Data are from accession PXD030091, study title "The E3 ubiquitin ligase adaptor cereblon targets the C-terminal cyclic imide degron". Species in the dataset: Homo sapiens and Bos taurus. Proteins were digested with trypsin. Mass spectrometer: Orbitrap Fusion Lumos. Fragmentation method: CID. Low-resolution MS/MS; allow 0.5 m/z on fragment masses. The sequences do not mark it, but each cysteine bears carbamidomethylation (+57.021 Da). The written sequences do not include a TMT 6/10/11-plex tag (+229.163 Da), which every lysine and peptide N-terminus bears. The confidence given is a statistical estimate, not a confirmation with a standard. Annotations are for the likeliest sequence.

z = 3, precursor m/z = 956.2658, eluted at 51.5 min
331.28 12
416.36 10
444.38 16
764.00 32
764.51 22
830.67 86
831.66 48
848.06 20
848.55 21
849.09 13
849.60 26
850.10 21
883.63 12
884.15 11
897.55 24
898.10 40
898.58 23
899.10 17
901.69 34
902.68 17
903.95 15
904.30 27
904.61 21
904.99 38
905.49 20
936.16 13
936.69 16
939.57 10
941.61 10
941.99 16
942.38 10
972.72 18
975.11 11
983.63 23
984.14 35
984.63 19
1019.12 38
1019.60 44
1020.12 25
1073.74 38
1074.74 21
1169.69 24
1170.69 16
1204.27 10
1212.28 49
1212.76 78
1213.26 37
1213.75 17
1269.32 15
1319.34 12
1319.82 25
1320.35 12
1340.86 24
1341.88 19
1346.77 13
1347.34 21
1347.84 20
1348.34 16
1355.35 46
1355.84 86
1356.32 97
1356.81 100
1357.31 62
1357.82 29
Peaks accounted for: 331.28 -> b1, 416.36 -> a2, 444.38 -> b2, 764.00 -> b9++, 830.67 -> y3, 831.66 -> y3 isotope, 848.06 -> b11++, 849.60 -> y10++, 883.63 -> y4-H2O or a6, 897.55 -> b12++, 901.69 -> y4, 902.68 -> y4 isotope, 972.72 -> y5, 983.63 -> b14++, 1019.60 -> b15++, 1073.74 -> y6, 1074.74 -> y6 isotope, 1169.69 -> b8, 1170.69 -> b8 isotope, 1212.28 -> y16++, 1340.86 -> y9, 1341.88 -> y9 isotope
Proposed peptide: TIPITREEKPAVTAAPKK
Assignment confidence: 99%
Modifications: only the fixed ones | Formula: C119[13C]16H232N28[15N]4O34 | Theoretical neutral mass: 2865.7827 Da | Error: -2.5 ppm | Cleavages seen: 9 of 17 | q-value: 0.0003 | Observed mass: 2865.776 Da